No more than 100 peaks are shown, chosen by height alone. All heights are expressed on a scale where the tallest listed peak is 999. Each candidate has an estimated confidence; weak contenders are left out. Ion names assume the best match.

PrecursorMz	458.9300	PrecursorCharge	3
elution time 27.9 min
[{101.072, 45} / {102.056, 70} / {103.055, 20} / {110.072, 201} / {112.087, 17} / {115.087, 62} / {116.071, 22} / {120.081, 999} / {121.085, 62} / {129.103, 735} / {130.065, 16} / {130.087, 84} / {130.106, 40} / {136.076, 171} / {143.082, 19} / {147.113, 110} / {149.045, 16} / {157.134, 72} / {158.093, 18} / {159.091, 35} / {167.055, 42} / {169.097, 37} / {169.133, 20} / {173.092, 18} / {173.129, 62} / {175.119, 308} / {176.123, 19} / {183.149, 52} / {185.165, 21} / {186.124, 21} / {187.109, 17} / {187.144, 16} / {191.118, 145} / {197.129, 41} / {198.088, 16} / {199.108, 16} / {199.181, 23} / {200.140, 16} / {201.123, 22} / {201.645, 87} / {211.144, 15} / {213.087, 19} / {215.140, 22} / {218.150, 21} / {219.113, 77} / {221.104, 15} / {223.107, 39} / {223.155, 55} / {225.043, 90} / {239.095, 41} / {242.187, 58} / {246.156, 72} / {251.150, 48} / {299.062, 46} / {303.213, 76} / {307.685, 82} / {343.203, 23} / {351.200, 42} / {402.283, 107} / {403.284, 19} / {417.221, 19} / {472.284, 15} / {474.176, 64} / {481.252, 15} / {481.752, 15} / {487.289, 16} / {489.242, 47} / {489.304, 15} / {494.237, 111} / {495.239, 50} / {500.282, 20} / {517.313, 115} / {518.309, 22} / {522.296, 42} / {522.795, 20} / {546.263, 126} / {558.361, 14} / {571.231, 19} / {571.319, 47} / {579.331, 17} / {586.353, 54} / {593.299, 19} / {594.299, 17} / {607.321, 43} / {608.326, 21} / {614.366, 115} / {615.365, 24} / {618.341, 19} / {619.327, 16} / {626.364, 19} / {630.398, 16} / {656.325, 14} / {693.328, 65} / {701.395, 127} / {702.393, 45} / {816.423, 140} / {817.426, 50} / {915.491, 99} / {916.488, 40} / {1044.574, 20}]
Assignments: 175.12: y1 | 303.21: y2 | 402.28: y3 | 201.65: y3^2 | 517.31: y4 | 614.37: y5 | 307.69: y5^2 | 701.40: y6 | 351.20: y6^2 | 816.42: y7 | 915.49: y8 | 522.30: y9^2 | 219.11: b2 | 158.09: y1-17 | 500.28: y4-17 | 191.12: a2 | 213.09: int PD | 242.19: int LK | 112.09: R-17 immonium | 120.08: F immonium | 121.09: F immonium+i | 176.12: y1+i | 403.28: y3+i | 522.80: y9^2+i | 615.37: y5+i | 702.39: y6+i | 817.43: y7+i | 916.49: y8+i
Sequence: FALKVDSPDVKR
Confidence: 99%
Modified residues: none
Formula: C62H103N17O18
Calculated mass: 1373.7667 Da
Share of listed intensity explained: 45%
Bond coverage: 10 of 11
Precursor neutral mass: 1373.768 Da
Stretches of unproven order: F1-A2

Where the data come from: Material from Homo sapiens was analysed. Sample details: material: peripheral blood mononuclear cells; treatment: inflammatory stimulation; extract: nuclear proteins; method: Q Exactive LC-MS/MS. The sample was digested using trypsin. Fragmentation: HCD.